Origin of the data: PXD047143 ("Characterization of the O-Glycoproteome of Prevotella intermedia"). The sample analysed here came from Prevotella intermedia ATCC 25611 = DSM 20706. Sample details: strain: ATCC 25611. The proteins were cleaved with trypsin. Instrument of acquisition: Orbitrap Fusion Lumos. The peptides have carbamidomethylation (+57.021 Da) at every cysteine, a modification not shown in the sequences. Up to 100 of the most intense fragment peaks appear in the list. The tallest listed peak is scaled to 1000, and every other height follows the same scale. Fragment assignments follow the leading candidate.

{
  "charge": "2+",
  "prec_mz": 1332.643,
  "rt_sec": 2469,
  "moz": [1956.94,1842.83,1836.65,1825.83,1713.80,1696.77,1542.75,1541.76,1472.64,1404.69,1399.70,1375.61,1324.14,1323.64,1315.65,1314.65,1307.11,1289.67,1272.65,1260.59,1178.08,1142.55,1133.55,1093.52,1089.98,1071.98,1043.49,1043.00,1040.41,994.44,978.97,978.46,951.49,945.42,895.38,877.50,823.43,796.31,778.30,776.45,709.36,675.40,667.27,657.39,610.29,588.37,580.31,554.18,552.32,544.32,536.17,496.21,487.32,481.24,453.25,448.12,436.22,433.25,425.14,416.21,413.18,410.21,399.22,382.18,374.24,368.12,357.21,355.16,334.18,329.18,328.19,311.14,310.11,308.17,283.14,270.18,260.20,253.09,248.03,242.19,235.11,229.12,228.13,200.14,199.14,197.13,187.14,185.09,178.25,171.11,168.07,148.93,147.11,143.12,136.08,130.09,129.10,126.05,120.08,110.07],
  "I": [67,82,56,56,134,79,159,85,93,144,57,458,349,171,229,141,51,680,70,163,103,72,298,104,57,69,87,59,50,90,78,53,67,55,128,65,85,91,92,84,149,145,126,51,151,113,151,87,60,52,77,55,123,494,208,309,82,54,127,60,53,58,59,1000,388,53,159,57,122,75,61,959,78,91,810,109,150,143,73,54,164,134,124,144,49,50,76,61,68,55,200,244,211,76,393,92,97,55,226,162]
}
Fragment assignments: 147.11 (y1 +K) | 260.20 (y2 +I) | 374.24 (y3 +N) | 487.32 (y4 +I) | 588.37 (y5 +T) | 675.40 (y6 +S) | 776.45 (y7 +T) | 877.50 (y8 +T) | 1289.67 (y12) | 1404.69 (y13 +D) | 1541.76 (y14 +H) | 1713.80 (y16 +GD) | 1842.83 (y17 +E) | 1043.00 (y19^2+ +EL) | 311.14 (b2 +FY) | 382.18 (b3 +A) | 481.24 (b4 +V) | 580.31 (b5 +V) | 709.36 (b6 +E) | 951.49 (b8 +LE) | 1260.59 (b11 +GDH) | 1375.61 (b12 +D) | 129.10 (y1-18) | 130.09 (y1-17) | 242.19 (y2-18) | 357.21 (y3-17) | 657.39 (y6-18) | 1272.65 (y12-17) | 1696.77 (y16-17) | 1825.83 (y17-17) | 1133.55 (y21-17^2+) | 283.14 (a2) | 453.25 (a4) | 552.32 (a5) | 1323.64 (precursor-18^2+) | 1324.14 (precursor-17^2+) | 143.12 (internal AV-28) | 171.11 (internal AV) | 185.09 (internal PS) | 199.14 (internal VV) | 200.14 (internal IN-28) | 228.13 (internal IN) | 229.12 (internal VE) | 235.11 (internal YA) | 253.09 (internal DH) | 270.18 (internal AVV) | 310.11 (internal GDH) | 328.19 (internal VVE) | 329.18 (internal TIN) | 334.18 (internal YAV) | 368.12 (internal DHD) | 399.22 (internal AVVE) | 413.18 (internal PSNN) | 416.21 (internal STIN) | 425.14 (internal GDHD) | 433.25 (internal YAVV) | 110.07 (imm. H) | 120.08 (imm. F) | 136.08 (imm. Y) | 1043.49 (y19^2+ M+1)
Match: FYAVVELEGDHDPSNNTTSTINIK (0.99)
Molecular formula: C116H178N30O42; Explained intensity: 74%; Bonds covered: 18 of 23; Order not fixed by the main ion series: F1-Y2, G9-D10, P13-N16